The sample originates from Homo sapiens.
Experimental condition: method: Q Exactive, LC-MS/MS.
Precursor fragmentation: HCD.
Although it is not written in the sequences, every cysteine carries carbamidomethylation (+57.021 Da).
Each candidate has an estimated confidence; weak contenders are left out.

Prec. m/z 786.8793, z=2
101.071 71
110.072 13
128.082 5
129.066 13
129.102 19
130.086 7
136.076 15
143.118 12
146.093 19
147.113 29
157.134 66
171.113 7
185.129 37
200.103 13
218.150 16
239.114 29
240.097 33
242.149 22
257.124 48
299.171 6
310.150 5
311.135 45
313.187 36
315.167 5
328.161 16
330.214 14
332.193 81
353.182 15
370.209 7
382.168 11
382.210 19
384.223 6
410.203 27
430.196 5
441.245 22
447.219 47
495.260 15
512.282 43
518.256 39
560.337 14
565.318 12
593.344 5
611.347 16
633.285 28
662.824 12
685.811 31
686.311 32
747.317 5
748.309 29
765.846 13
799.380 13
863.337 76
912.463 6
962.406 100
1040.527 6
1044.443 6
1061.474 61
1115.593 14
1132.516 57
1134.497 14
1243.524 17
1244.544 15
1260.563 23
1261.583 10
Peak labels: 101.071 (imm. Q) | 129.102 (y1-18) | 130.086 (y1-17) | 143.118 (int. AV-28) | 147.113 (y1) | 157.134 (a2) | 171.113 (int. AV) | 185.129 (b2) | 200.103 (int. QA) | 218.150 (y2) | 242.149 (int. LQ) | 257.124 (int. QQ) | 299.171 (int. QAV) | 313.187 (b3) | 315.167 (y3-17) | 328.161 (int. QQA) | 332.193 (y3) | 370.209 (int. LQQ) | 430.196 (y4-17) | 441.245 (b4) | 447.219 (y4) | 495.260 (b5-17) | 512.282 (b5) | 518.256 (y5) | 593.344 (b6-18) | 611.347 (b6) | 633.285 (y6) | 685.811 (y13-18^2+) | 686.311 (y13-17^2+) | 748.309 (y7) | 863.337 (y8) | 962.406 (y9) | 1044.443 (y10-17) | 1061.474 (y10) | 1132.516 (y11) | 1260.563 (y12)
Potential peptides: {"ALQQAVVDDDAN(deam)NAK": "very likely"}
PTMs: deamidation on N12 | Elemental formula: C64H105N19O27 | Theoretical neutral mass: 1571.7427 Da | Precursor mass error: +0.8 ppm | From protein: CD81 antigen (CD81, P60033) | Observed mass: 1571.744 Da